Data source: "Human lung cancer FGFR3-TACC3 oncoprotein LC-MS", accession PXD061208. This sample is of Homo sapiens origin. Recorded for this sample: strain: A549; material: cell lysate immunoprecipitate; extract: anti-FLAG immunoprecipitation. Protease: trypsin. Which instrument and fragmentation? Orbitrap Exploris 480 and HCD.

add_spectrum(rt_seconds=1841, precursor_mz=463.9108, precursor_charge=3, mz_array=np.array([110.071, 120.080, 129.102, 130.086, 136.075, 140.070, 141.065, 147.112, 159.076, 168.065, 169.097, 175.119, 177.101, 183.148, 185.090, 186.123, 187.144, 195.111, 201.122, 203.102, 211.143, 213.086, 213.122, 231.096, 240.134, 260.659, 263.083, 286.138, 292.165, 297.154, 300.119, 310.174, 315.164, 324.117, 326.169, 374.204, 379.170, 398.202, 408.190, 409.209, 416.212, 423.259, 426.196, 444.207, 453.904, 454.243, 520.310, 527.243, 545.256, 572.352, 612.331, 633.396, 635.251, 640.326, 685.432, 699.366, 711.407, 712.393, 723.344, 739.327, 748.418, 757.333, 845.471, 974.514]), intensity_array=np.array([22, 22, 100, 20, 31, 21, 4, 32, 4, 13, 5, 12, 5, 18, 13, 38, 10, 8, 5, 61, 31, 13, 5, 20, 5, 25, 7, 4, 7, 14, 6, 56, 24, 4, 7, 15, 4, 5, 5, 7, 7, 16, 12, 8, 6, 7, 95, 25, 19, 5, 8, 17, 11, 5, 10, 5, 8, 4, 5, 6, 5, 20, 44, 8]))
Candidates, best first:
  TEGKEPDIPLYK, probability 99%
PTMs: none
Calculated monoisotopic mass: 1388.7187 Da
Precursor mass error: -5.9 ppm
Share of listed intensity explained: 75%
Protein match: Ribonuclease 3 (DROSHA, Q9NRR4)
Residues: 1274-1285
Taxon: Homo sapiens
Residues whose order the peaks leave open: T1-E2, G3-K4
Identified fragments: {"129.102": "y1-H2O", "520.310": "y4", "203.102": "a2", "310.174": "y2", "845.471": "y7", "186.123": "internal GK", "147.112": "y1", "136.075": "Imm-Y", "211.143": "internal IP", "260.659": "y4++", "527.243": "b5-H2O", "315.164": "internal EGK", "757.333": "b7", "231.096": "b2", "130.086": "y1-NH3", "545.256": "b5", "183.148": "internal IP-CO", "633.396": "y5", "423.259": "y3", "374.204": "internal PLY", "297.154": "internal EGK-H2O", "213.086": "b2-H2O", "974.514": "y8", "444.207": "internal EGKE", "292.165": "y2-H2O", "416.212": "b4", "326.169": "internal PDI", "739.327": "b7-H2O", "699.366": "internal PDIPLY", "748.418": "y6", "398.202": "b4-H2O", "379.170": "b7++"}